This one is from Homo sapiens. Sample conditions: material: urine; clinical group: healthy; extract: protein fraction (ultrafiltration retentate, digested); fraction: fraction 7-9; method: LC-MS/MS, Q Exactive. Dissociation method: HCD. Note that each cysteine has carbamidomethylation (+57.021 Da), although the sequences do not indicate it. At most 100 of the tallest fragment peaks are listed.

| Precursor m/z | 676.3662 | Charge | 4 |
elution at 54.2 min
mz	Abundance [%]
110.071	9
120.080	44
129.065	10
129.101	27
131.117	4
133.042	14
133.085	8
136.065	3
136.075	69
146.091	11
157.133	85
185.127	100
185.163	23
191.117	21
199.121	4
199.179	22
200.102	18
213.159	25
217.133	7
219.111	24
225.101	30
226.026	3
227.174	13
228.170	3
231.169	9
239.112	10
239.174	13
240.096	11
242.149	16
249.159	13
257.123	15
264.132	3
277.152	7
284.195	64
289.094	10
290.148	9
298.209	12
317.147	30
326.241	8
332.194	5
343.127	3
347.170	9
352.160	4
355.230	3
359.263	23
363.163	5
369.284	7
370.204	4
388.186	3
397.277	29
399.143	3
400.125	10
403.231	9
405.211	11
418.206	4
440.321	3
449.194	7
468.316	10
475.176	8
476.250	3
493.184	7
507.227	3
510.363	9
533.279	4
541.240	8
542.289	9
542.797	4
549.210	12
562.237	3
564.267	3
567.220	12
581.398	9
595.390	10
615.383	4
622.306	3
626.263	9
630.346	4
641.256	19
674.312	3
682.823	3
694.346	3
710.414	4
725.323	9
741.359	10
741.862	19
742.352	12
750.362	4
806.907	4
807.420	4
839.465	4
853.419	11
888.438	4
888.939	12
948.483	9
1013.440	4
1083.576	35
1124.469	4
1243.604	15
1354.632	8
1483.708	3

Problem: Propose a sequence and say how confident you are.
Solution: ALVLIAFAQYLQQCPFEDHVKLV (confidence 0.99)

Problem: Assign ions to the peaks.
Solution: b2+ 185.127; a2+ 157.133; Imm-Y 136.075; b3+ 284.195; Imm-F 120.080; y9+ 1083.576; b4+ 397.277; y2-H2O+ 213.159; int(AF) 219.111; y3+ 359.263; int(LI-CO) 199.179; int(AF-CO) 191.117; int(AQ) 200.102; int(LQ) 242.149; y10+ 1243.604; int(QQ) 257.123; Imm-C(cam) 133.042; int(YL-CO) 249.159; int(LI) 227.174; int(LIA) 298.209; int(QYL) 405.211; y5+ 595.390; y12-H2O++ 741.359; int(QC) 289.094; b5+ 510.363; int(FAQ) 347.170; y2+ 231.169; int(IAFA) 403.231; int(AFA) 290.148; Imm-H 110.071; b6+ 581.398; y9++ 542.289; int(PFEDHV) 725.323; int(LVL) 326.241; y11-NH3+ 1354.632; a4+ 369.284; int(YL) 277.152; int(IAF) 332.194; int(AQY) 363.163; y14++ 888.438; int(LQQ) 370.204; y12++ 750.362; y6+ 710.414; int(DHV) 352.160; y13++ 806.907; int(AFAQ) 418.206; int(AQYL) 476.250; y10++ 622.306; y4-H2O+ 440.321; int(VK) 228.170